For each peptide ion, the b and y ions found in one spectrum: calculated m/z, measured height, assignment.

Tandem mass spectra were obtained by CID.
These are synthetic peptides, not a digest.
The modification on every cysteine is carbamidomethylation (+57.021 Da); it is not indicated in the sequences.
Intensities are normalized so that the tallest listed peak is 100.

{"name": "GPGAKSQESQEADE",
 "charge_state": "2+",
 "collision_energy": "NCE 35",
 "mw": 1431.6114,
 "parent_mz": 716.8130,
 "productMz": [263.087, 283.140, 334.124, 411.235, 463.167, 485.733, 498.267, 550.254, 585.773, 591.226, 611.265, 626.326, 639.776, 643.286, 678.258, 688.302, 755.368, 807.300, 842.400, 935.359, 970.459, 1022.391, 1099.501, 1150.486, 1170.539],
 "abundance": [7, 5, 3, 7, 10, 2, 2, 10, 24, 6, 2, 9, 2, 100, 9, 2, 22, 3, 12, 1, 26, 6, 17, 5, 14],
 "label": ["y2", "b4", "y3", "b5", "y4", "b10++", "b6", "b11++", "b12++", "y5", "y11++", "b7", "y12++", "b13++", "y6", "y13++", "b8", "y7", "b9", "y8", "b10", "y9", "b11", "y10", "b12"]}

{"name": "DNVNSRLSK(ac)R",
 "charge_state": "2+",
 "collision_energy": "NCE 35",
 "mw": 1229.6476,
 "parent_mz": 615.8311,
 "productMz": [230.077, 329.146, 345.224, 394.741, 432.257, 443.188, 501.296, 528.775, 530.221, 545.341, 558.318, 686.322, 799.406, 886.438, 1056.543],
 "abundance": [4, 1, 1, 1, 4, 2, 4, 1, 3, 6, 100, 4, 1, 2, 6],
 "label": ["b2", "b3", "y2", "y6++", "y3", "b4", "y8++", "b9++", "b5", "y4", "y9++", "b6", "b7", "b8", "b9"]}

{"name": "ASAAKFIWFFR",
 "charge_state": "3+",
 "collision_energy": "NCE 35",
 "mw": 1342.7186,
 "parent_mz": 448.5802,
 "productMz": [159.076, 175.119, 215.126, 235.132, 301.151, 322.187, 328.171, 345.203, 384.713, 429.246, 438.242, 458.247, 469.256, 511.777, 522.295, 557.813, 576.314, 593.332, 636.848, 655.335, 689.398, 875.477],
 "abundance": [9, 3, 1, 5, 2, 16, 15, 5, 4, 11, 13, 3, 25, 2, 5, 17, 5, 100, 38, 17, 13, 2],
 "label": ["b2", "y1", "b5++", "y3++", "b4", "y2", "y4++", "b7++", "y5++", "b5", "b8++", "y6++", "y3", "b9++", "y7++", "y8++", "b6", "y9++", "y10++", "y4", "b7", "b8"]}

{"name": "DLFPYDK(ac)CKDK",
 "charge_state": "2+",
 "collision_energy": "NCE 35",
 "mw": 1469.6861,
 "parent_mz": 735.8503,
 "productMz": [229.118, 262.140, 376.187, 499.734, 548.261, 550.265, 621.795, 678.337, 720.371, 835.398, 998.461, 1095.514, 1242.582, 1324.588],
 "abundance": [3, 1, 8, 3, 100, 3, 58, 22, 15, 10, 8, 78, 4, 4],
 "label": ["b2", "y2", "b3", "y7++", "y8++", "y4", "y9++", "y10++", "y5", "y6", "y7", "y8", "y9", "b10"]}